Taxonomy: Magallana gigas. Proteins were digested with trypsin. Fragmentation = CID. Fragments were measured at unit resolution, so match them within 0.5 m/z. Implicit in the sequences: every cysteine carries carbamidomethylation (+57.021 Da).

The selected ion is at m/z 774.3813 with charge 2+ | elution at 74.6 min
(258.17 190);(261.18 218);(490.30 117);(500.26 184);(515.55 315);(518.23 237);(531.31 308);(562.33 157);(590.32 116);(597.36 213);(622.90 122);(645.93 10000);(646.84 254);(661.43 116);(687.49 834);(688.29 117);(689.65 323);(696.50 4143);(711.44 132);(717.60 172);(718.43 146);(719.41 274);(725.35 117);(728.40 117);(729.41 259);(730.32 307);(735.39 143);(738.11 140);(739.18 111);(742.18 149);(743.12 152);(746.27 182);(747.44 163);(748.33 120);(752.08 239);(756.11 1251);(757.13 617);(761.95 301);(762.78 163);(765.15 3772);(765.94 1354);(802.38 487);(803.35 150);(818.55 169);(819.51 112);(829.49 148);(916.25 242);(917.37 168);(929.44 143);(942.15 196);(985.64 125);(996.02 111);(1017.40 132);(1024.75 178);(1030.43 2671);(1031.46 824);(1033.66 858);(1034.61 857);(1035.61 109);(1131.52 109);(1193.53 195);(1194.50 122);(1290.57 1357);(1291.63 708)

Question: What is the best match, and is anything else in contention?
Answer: GVTPYPDVETDNLK
ID confidence: 0.99
Competing matches: none close

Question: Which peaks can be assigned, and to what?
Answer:
* 719.41 = y6
* 1030.43 = y9
* 1290.57 = y11
* 645.93 = y11++
* 696.50 = y12++
* 518.23 = b5
* 730.32 = b7
* 687.49 = y12-H2O++
* 765.15 = prec-H2O++
* 1031.46 = y9 isotope
* 1291.63 = y11 isotope

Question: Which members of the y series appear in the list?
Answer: y6, y9, y11 and y12.

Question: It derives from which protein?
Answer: Hepatocyte growth factor receptor (A0A8W8LLR9), residues 1480 to 1493; number of other genes with the same peptide: 2.

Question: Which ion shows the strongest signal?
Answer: m/z 645.93 is due to y11++, that is, the last 11 residues (PYPDVETDNLK), charge 2+.